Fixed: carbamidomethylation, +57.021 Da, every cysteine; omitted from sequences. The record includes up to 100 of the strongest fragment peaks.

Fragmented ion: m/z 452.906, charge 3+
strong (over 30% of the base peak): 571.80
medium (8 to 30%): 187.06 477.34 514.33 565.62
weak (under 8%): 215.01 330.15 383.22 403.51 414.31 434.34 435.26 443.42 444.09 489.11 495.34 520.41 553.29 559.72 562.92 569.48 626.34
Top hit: DVDYVFHAAALK(+8) - 70%
Precursor neutral mass: 1355.696 Da
What each peak is: 383.22 [y7²⁺] | 514.33 [y9²⁺ +YV] | 571.80 [y10²⁺ +D] | 215.01 [b2 +DV] | 330.15 [b3 +D] | 187.06 [a2]

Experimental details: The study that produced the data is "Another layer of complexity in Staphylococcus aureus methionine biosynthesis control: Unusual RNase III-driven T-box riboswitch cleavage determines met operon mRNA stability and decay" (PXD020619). Organism(s): Staphylococcus aureus subsp. aureus str. Newman. Experimental condition: strain: Newman; material: cells; medium: chemically defined medium without methionine; treatment: methionine addition after methionine deprivation; dose: 10 mM methionine. Enzyme used for proteolysis: trypsin. MS2 resolution: low (0.5 m/z tolerance).